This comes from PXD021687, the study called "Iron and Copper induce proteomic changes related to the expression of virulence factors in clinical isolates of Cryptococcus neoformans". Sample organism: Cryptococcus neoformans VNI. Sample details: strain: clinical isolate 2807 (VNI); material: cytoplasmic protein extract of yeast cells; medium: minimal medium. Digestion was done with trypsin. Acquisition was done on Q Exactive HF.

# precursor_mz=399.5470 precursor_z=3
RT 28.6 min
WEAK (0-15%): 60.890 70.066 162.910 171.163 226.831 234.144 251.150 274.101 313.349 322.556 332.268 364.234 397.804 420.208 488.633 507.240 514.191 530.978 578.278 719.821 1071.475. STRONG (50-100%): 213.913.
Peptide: HLIPSAASGESK (almost certain)
PTMs: none
Calculated mass: 1195.6197 Da
Intensity explained: 31%
Cleavages seen: 6 of 11
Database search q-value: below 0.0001
Neutral mass: 1195.619 Da
Residues whose order the peaks leave open: H1-L2, P4-A6, G9-E10, S11-K12
Peak identities:
| m/z | ion |
|---|---|
| 70.066 | P immonium |
| 234.144 | y2 |
| 251.150 | b2 |
| 274.101 | SGE internal |
| 364.234 | b3 |
| 420.208 | y4 |
| 507.240 | y5 |
| 578.278 | y6 |